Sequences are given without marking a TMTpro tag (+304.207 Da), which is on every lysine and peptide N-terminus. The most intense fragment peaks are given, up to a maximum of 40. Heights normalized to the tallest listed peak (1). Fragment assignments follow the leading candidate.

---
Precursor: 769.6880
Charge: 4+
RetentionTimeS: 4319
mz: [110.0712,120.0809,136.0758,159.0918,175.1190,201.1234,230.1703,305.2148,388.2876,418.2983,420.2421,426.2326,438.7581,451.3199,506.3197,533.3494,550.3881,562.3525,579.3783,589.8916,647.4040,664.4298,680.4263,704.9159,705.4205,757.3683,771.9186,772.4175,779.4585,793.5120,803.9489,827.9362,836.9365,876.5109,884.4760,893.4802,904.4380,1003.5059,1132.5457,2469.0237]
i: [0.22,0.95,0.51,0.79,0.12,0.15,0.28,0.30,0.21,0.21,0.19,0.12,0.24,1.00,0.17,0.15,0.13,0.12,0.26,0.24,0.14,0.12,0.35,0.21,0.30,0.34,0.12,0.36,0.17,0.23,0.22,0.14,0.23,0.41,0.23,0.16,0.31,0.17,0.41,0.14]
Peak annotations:
y1: 451.3199
y2: 579.3783
y3: 680.4263
y4: 793.5120
b5²⁺: 533.3494
b6²⁺: 589.8916
b7²⁺: 647.4040
b8²⁺: 704.9159
b9²⁺: 772.4175
b10²⁺: 836.9365
b11²⁺: 893.4802
y2-NH3: 562.3525
b10-H2O²⁺: 827.9362
b11-H2O²⁺: 884.4760
intact tag: 305.2148
b8²⁺ 13C: 705.4205
Best match: KLGGTIDDC[Dioxidation]ELVEGLVLTQK
Confidence in the match: fairly confident, 90%
Mods: dioxidation on C9
Molecular formula: C116[13C]21H234N26[15N]6O43S
Intensity explained: 40%
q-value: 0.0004
Protein match: T-complex protein 1 subunit delta (CCT4, P50991)
Taxon: Homo sapiens
Observed mass: 3074.723 Da

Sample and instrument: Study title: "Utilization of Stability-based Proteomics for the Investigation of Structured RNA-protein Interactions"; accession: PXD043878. In terms of species, the sample is from Homo sapiens. Conditions of this sample: strain: LNCaP; material: nuclear lysate. Cleaved with trypsin. MS/MS on Orbitrap Exploris 480, fragmentation by HCD.